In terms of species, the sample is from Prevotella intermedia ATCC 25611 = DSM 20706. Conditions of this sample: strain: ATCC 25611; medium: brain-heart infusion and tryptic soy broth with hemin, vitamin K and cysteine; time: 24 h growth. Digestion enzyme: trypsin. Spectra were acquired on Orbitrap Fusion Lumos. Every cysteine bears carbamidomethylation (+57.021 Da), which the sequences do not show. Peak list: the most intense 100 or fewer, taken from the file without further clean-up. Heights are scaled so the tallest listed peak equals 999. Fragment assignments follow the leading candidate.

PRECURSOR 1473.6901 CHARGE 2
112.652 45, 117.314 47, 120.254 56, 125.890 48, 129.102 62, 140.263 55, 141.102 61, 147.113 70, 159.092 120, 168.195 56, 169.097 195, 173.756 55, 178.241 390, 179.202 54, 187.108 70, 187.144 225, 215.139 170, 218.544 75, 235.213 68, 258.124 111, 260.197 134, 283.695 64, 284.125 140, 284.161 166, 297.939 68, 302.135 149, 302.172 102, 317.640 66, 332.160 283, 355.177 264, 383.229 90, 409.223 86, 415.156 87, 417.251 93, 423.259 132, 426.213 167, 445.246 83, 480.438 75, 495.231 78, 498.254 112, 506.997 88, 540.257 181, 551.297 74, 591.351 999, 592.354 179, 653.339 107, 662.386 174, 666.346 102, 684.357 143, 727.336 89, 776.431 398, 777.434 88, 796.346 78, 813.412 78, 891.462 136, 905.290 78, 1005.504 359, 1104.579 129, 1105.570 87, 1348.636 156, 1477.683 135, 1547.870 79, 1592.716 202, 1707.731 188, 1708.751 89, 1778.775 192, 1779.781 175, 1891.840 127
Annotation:
| m/z | ion |
|---|---|
| 147.113 | y1 +K |
| 260.197 | y2 +I |
| 423.259 | y3 +Y |
| 591.351 | y5 +PA |
| 662.386 | y6 +A |
| 776.431 | y7 +N |
| 891.462 | y8 +D |
| 1005.504 | y9 +N |
| 1104.579 | y10 +V |
| 1348.636 | y12 +ED |
| 1477.683 | y13 +E |
| 1592.716 | y14 +D |
| 1707.731 | y15 +D |
| 1778.775 | y16 +A |
| 1891.840 | y17 +L |
| 215.139 | b2 +TL |
| 302.172 | b3 +S |
| 684.357 | b7 |
| 129.102 | y1-18 |
| 284.161 | b3-18 |
| 383.229 | b4-18 |
| 498.254 | b5-18 |
| 666.346 | b7-18 |
| 187.144 | a2 |
| 141.102 | internal PA-28 |
| 169.097 | internal PA |
| 187.108 | internal SV |
| 258.124 | internal AW |
| 284.125 | internal DPA |
| 302.135 | internal SVD |
| 332.160 | internal PAY |
| 355.177 | internal PAW |
| 415.156 | internal NDNA |
| 426.213 | internal PAWA |
| 445.246 | internal PAYI |
| 540.257 | internal PAWAN |
| 653.339 | internal PAWANL |
| 159.092 | imm W |
| 592.354 | y5 iso1 |
| 777.434 | y7 iso1 |
| 1779.781 | y16 iso1 |
Peptide: TLSVDPAWANLADDEEDVNDNAPAYIK (0.99)
Mass error: +3.0 ppm
Matched intensity: 76%
Bond coverage: 18 of 26
Source protein: Pyruvate:ferredoxin (Flavodoxin) oxidoreductase (nifJ, A0AAJ3RQU8)
Measured neutral mass: 2945.366 Da
Order taken from the database: T1-L2, V4-A7, W8-N10, E16-D17, P23-A24